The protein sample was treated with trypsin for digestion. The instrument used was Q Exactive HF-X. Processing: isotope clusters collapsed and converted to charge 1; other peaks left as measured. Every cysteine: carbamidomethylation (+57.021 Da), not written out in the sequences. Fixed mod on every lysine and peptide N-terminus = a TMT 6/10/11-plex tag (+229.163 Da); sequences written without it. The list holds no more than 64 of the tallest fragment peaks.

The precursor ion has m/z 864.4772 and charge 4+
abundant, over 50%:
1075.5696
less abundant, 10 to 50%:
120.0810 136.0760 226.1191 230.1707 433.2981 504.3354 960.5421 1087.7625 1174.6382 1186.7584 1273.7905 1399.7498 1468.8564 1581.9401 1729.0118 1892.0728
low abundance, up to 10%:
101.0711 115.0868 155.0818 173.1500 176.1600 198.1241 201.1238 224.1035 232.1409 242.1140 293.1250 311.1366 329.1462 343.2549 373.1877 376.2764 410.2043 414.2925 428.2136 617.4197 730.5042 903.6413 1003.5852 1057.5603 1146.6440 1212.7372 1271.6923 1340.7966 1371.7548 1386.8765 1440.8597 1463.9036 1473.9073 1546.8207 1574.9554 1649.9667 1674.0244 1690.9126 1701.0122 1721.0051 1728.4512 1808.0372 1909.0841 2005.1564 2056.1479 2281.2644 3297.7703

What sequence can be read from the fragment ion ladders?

A precursor at m/z 864.4772 with charge 4+ means a neutral mass of 3453.880 Da.

Start at 19.018 (water plus a proton) and follow the y series from the C-terminus:
y1 376.2764: +357.2586 = K(+229.16)
y2 433.2981: +57.0217 = G
y3 504.3354: +71.0373 = A
y4 617.4197: +113.0843 = L/I
y5 730.5042: +113.0845 = L/I
y6 1087.7625: +357.2583 = K(+229.16)
y(n) 1463.9036: +376.1411 = a gap (residues unknown)
y(n) 1649.9667: +186.0631 = maybe W, or A + D, or E + G; order not shown
y(n) 1721.0051: +71.0384 = A
y(n) 1808.0372: +87.0321 = S
y(n) 1909.0841: +101.0469 = T
y(n) 2056.1479: +147.0638 = F
y(n) 2281.2644: +225.1165 = maybe P + Q; order not shown
The last y ion falls 1173.62 short of MH+, which corresponds to a gap (residues unknown)

b series (read from the N-terminus; start 1.007, a proton):
b(n) 960.5421: +959.5348 = a gap (residues unknown)
b(n) 1075.5696: +115.0275 = D
b(n) 1174.6382: +99.0686 = V
b(n) 1271.6923: +97.0541 = P
b(n) 1399.7498: +128.0575 = Q
b(n) 1546.8207: +147.0709 = F

What the steps support is {959.5348}DVPQFTSA{186.0631}{376.1411}KLLAGK; they leave the rest open. Mass does not tell L from I, so L stands for either.

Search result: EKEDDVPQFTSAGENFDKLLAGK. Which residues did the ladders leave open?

Gap 959.5348 -> [TMT6plex]-EK[TMT6plex]ED (959.533)
Gap 186.0631 -> GE (186.064)
Gap 376.1411 -> NFD (376.138)
Whole peptide: calculated 3453.880 Da, measured 3453.880.

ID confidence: very high, 99%
Assigned peaks:
101.07,Imm-Q
120.08,Imm-F
198.12,internal-PQ-CO
226.12,internal-PQ
230.17,whole tag
373.19,internal-PQF
376.28,y1
433.30,y2
504.34,y3
617.42,y4
730.50,y5
960.54,b4
1057.56,b5-H2O
1075.57,b5
1087.76,y6
1146.64,a6
1174.64,b6
1271.69,b7
1371.75,a8
1399.75,b8
1463.90,y9
1546.82,b9
1649.97,y11
1721.01,y12
1808.04,y13
1892.07,y14-NH3
1909.08,y14
2056.15,y15
2281.26,y17